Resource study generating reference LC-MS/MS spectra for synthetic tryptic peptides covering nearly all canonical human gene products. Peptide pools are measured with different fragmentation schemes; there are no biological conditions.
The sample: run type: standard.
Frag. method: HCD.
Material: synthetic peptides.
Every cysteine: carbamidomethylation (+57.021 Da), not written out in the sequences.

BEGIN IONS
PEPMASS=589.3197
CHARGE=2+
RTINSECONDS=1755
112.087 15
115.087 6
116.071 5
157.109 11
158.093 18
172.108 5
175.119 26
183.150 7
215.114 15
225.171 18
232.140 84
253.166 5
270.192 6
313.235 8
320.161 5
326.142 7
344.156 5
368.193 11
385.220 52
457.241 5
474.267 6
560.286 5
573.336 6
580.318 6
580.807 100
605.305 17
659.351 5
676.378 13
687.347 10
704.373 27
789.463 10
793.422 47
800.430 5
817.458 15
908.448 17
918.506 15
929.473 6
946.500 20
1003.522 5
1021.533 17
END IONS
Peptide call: RLDGYVLEGR
Probability: 0.99
Elemental formula: C51H84N16O16; Calculated monoisotopic mass: 1176.6251 Da; Precursor error: -0.2 ppm; Intensity explained: 90%; Backbone bonds with an ion: 8 of 9; Measured neutral mass: 1176.625 Da
Ion assignments: imm. R-NH3 (112.09), y1-H2O (157.11), y1-NH3 (158.09), y1 (175.12), y2-NH3 (215.11), y2 (232.14), b2-NH3 (253.17), b2 (270.19), internal GYV (320.16), y3-NH3 (344.16), b3-NH3 (368.19), b3 (385.22), y4-NH3 (457.24), y4 (474.27), y5 (573.34), precursor-H2O²⁺ (580.32), precursor-NH3²⁺ (580.81), b5 (605.31), a6 (676.38), b6-NH3 (687.35), b6 (704.37), a7 (789.46), y7 (793.42), b7-NH3 (800.43), b7 (817.46), y8 (908.45), a8 (918.51), b8-NH3 (929.47), b8 (946.50), b9 (1003.52), y9 (1021.53)